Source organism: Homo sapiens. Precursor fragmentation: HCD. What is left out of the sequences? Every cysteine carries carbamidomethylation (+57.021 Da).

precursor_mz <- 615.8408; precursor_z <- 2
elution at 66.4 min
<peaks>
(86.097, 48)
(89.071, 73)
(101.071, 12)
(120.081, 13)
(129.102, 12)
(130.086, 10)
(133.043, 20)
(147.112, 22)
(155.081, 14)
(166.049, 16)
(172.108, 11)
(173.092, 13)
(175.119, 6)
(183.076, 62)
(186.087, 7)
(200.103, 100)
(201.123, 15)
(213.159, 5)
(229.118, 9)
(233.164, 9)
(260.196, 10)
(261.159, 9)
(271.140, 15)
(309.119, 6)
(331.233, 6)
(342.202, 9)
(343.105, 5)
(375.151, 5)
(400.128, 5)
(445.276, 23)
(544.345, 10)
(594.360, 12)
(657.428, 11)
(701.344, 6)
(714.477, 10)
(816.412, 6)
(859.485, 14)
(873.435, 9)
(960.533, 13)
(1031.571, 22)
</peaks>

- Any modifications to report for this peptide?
  The answer is no.

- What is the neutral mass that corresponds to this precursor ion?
  With 1.00728 as the proton mass, (m/z − 1.00728) × 2 = 1229.667 Da.

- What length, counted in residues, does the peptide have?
  The peptide is 12 residues long.

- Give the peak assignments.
  147.112	y1
260.196	y2
331.233	y3
445.276	y4
544.345	y5
657.428	y6
859.485	y8
960.533	y9
1031.571	y10
200.103	b2
271.140	b3
129.102	y1-H2O
130.086	y1-NH3
183.076	b2-NH3
172.108	a2
155.081	AT-H2O internal
173.092	AT internal
186.087	NA internal
201.123	DL-CO internal
213.159	LV internal
229.118	DL internal
375.151	ATSD internal
86.097	imm L/I
101.071	imm Q

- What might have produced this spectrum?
  AQATSDLVNAIK (prob. 0.90)

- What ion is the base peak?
  The ion b2 accounts for m/z 200.103: the first 2 residues (AQ), charge 1+.